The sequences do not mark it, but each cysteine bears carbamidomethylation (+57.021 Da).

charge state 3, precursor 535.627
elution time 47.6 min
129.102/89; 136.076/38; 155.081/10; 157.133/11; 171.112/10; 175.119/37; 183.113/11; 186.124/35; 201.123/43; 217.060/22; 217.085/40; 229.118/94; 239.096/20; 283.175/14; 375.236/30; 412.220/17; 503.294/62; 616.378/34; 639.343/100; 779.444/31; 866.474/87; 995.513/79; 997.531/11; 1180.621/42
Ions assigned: Imm-Y (136.076), internal-PG (155.081), y1 (175.119), internal-GK (186.124), a2 (201.123), b2 (229.118), internal-PGK (283.175), y3 (375.236), internal-PGKE (412.220), y4 (503.294), y5 (616.378), y11(2+) (639.343), y6 (779.444), y7 (866.474), y8 (995.513)
Candidates, best first:
- IDVPGKESYIQTVR	99%
PTMs: none
Formula: C71H117N19O23
Theoretical neutral mass: 1603.8570 Da
Matched intensity: 74%
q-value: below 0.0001
Precursor neutral mass: 1603.859 Da
Order not fixed by the main ion series: I1-D2, P4-K6, T12-V13

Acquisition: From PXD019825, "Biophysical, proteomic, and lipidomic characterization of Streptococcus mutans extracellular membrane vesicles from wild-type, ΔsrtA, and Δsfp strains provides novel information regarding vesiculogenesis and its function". Sample organism: Streptococcus mutans serotype C. Sample conditions: material: cytoplasmic membrane; medium: Terleckyj defined medium; genotype: sfp deletion. For digestion, trypsin was used. What were the spectra measured on? Q Exactive HF.